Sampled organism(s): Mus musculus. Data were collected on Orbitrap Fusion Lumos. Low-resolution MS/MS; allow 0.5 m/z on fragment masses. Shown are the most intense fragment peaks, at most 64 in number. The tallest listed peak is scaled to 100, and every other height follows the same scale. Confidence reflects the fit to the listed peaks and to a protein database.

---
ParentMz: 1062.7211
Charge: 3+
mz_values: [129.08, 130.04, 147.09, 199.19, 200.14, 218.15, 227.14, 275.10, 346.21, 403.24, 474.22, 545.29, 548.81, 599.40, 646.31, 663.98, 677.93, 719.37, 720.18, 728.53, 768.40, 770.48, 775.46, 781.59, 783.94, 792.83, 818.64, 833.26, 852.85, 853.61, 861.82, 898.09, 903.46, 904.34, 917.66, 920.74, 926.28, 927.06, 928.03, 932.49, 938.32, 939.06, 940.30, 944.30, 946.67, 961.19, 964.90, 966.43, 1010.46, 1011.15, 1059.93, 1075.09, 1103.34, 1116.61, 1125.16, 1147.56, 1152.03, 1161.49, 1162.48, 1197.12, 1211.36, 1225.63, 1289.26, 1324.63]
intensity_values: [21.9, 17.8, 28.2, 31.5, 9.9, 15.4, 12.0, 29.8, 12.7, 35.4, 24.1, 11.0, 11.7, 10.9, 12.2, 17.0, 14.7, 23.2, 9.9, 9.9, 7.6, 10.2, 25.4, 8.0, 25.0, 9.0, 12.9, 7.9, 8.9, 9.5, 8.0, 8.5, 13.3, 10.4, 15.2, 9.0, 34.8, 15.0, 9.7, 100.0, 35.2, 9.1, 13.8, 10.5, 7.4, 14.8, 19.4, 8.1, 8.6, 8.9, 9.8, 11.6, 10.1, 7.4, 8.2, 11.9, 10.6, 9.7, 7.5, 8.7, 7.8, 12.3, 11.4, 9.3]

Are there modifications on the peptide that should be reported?
Yes, the peptide has phosphorylation on S7, phosphorylation on T12, phosphorylation on S14 and phosphorylation on S15.

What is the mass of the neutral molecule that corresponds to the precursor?
The value is 3185.141 Da, the product of (m/z − 1.00728) and 3.

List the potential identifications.
LIEDERS(ph)DREET(ph)ES(ph)S(ph)EGEETAAGAGAK (confidence 98%)

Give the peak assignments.
129.08 y1-H2O, 147.09 y1, 199.19 a2, 218.15 y2, 227.14 b2, 275.10 y3, 346.21 y4, 403.24 y5, 474.22 y6, 545.29 y7, 548.81 b9-H3PO4(2+), 646.31 y8, 663.98 y14-H3PO4(2+), 677.93 b11-H3PO4(2+), 775.46 y9, 833.26 b13-H3PO4(2+), 932.49 y17(2+), 938.32 y24-H2O(3+) or b24-H3PO4(3+), 1010.46 a8, 1075.09 y19(2+), 1225.63 b10-H3PO4

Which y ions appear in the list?
y1, y2, y3, y4, y5, y6, y7, y8, y9, y17 and y19.